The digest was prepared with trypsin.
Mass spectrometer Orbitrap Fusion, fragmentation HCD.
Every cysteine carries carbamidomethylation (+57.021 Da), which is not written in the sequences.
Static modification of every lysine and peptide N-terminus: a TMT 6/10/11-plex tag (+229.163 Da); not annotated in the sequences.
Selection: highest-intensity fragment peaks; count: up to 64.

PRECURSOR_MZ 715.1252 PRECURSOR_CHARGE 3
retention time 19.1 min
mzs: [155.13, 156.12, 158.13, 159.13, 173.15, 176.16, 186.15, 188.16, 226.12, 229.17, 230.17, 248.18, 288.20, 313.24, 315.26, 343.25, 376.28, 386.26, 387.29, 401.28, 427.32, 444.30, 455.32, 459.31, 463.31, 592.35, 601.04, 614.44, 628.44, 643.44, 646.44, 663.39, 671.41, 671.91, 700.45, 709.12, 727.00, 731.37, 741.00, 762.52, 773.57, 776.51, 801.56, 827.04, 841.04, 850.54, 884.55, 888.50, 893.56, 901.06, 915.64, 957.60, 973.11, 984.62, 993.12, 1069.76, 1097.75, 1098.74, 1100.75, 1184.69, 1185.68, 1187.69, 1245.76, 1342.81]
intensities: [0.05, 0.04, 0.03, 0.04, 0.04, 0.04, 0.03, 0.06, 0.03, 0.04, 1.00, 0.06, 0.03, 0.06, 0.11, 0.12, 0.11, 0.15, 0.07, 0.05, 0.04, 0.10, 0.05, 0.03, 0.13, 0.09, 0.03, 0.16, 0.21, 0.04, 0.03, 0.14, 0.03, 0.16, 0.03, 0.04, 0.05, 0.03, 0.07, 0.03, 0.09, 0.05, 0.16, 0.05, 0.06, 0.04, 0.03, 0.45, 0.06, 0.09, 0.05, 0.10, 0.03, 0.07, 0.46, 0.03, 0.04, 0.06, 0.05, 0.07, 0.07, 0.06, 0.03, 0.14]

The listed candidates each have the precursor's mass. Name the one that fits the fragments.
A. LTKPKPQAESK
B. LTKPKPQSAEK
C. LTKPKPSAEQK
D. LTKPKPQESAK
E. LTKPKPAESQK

A, namely LTKPKPQAESK. Ion types: b and y; matched: 19 for A, 15 for B, 13 for C, 15 for D and 13 for E.

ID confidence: 99%
Fragment assignments: 226.12 = int(PQ) | 230.17 = intact tag | 315.26 = a1 | 343.25 = b1 | 376.28 = y1 | 401.28 = b3^2 | 427.32 = int(KP-28) | 444.30 = b2 | 455.32 = int(KP) | 459.31 = int(TK) | 463.31 = y2 | 592.35 = y3 | 601.04 = y10^3 | 628.44 = b5^2 | 663.39 = y4 | 671.91 = y8^2 | 709.12 = precursor-18^3 | 741.00 = b7^2 | 773.57 = a3 | 776.51 = b8^2 | 801.56 = b3 | 841.04 = b9^2 | 850.54 = y9^2 | 884.55 = b10^2 | 888.50 = y6 | 901.06 = y10^2 | 1245.76 = y7 | 1342.81 = y8